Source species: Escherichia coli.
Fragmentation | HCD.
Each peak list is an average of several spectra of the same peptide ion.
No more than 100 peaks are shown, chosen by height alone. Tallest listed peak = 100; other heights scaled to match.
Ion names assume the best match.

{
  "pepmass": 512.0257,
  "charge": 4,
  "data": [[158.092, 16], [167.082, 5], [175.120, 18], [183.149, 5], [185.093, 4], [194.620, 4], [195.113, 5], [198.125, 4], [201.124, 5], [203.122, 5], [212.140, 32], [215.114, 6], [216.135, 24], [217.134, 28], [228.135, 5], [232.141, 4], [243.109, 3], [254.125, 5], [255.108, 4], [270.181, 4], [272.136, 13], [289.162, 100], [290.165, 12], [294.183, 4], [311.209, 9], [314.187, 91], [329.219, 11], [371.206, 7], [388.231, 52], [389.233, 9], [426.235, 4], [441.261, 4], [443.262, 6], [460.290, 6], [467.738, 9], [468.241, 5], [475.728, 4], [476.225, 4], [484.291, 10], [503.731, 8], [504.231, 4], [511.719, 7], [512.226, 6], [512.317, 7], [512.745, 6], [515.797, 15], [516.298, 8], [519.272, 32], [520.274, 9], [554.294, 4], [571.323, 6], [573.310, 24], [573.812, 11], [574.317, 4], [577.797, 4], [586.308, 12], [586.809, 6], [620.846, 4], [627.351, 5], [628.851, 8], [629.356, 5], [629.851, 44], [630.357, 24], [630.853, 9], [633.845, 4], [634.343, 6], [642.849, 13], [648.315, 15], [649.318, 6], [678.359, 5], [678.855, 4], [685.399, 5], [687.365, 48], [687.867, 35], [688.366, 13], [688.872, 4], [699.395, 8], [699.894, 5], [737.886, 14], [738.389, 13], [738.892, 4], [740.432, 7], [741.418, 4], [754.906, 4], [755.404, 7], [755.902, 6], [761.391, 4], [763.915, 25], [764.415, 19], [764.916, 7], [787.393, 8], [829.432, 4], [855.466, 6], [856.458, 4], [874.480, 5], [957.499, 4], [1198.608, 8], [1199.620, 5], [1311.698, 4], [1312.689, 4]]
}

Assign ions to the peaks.
175.120 y1+, 232.141 y2+, 289.162 y3+, 388.231 y4+, 194.620 y4++, 519.272 y5+, 648.315 y6+, 761.391 y7+, 874.480 y8+, 515.797 y9++, 573.310 y10++, 629.851 y11++, 687.365 y12++, 737.886 y13++, 216.135 b2+, 329.219 b3+, 443.262 b4+, 571.323 b5+, 787.393 b7+, 586.308 b10++, 642.849 b11++, 699.395 b12++, 763.915 b13++, 829.432 b14++, 158.092 y1-NH3+, 215.114 y2-NH3+, 272.136 y3-NH3+, 371.206 y4-NH3+, 620.846 y11-H2O++, 678.359 y12-H2O++, 198.125 b2-H2O+, 311.209 b3-H2O+, 426.235 b4-NH3+, 554.294 b5-NH3+, 577.797 b10-NH3++, 633.845 b11-H2O++, 634.343 b11-NH3++, 754.906 b13-H2O++, 755.404 b13-NH3++, 228.135 int. IN, 243.109 int. NQ, 484.291 int. KINQ, 512.317 int. RLIE, 290.165 y3+ 13C, 389.233 y4+ 13C, 516.298 y9++ 13C, 520.274 y5+ 13C, 573.812 y10++ 13C, 574.317 y10++ 13C2, 586.809 b10++ 13C, 630.357 y11++ 13C, 630.853 y11++ 13C2, 649.318 y6+ 13C, 678.855 y12-H2O++ 13C, 687.867 y12++ 13C, 688.366 y12++ 13C2, 688.872 y12++ 13C3, 699.894 b12++ 13C, 738.389 y13++ 13C, 738.892 y13++ 13C2, 755.902 b13-NH3++ 13C, 764.415 b13++ 13C, 764.916 b13++ 13C2

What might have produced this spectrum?
SKINQTDIDRLIEMVGGR
Match confidence: 99%